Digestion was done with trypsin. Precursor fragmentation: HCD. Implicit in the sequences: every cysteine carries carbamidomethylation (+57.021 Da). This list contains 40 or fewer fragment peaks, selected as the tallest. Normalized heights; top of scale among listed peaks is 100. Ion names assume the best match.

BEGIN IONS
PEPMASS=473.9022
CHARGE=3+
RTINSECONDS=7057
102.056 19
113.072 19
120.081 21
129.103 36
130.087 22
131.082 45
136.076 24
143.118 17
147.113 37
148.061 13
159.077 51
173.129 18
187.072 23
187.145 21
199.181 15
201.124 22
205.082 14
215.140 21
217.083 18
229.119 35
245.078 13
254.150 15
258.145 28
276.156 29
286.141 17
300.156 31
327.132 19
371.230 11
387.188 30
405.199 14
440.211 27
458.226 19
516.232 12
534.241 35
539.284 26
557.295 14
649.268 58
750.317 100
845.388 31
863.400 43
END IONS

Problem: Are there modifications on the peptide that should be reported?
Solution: No.

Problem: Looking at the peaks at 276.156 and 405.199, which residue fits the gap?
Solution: The match is glutamate (E): gap 129.043, residue mass 129.043.

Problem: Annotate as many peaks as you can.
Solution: 147.113 y1; 276.156 y2; 405.199 y3; 534.241 y4; 649.268 y5; 750.317 y6; 863.400 y7; 159.077 b2; 387.188 b4; 458.226 b5; 557.295 b6; 129.103 y1-H2O; 130.087 y1-NH3; 258.145 y2-H2O; 516.232 y4-H2O; 845.388 y7-H2O; 254.150 b3-H2O; 440.211 b5-H2O; 539.284 b6-H2O; 131.082 a2; 187.072 internal DA; 187.145 internal TL-CO; 201.124 internal LD-CO; 215.140 internal TL; 217.083 internal TD; 229.119 internal LD; 245.078 internal DE; 286.141 internal DAV; 300.156 internal LDA; 102.056 immonium E

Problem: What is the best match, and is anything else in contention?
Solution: GTLDAVLTDEEEK 99%

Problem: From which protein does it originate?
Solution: eEF1A lysine and N-terminal methyltransferase (METTL13, Q8N6R0), residues 122 to 134.

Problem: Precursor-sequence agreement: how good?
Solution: The mass error is +5.0 ppm, as the calculated m/z is 473.8998.

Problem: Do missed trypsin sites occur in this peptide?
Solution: No, none.

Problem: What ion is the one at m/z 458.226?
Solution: Peak at m/z 458.226, assigned b5: the first 5 residues (GTLDA), charge 1+.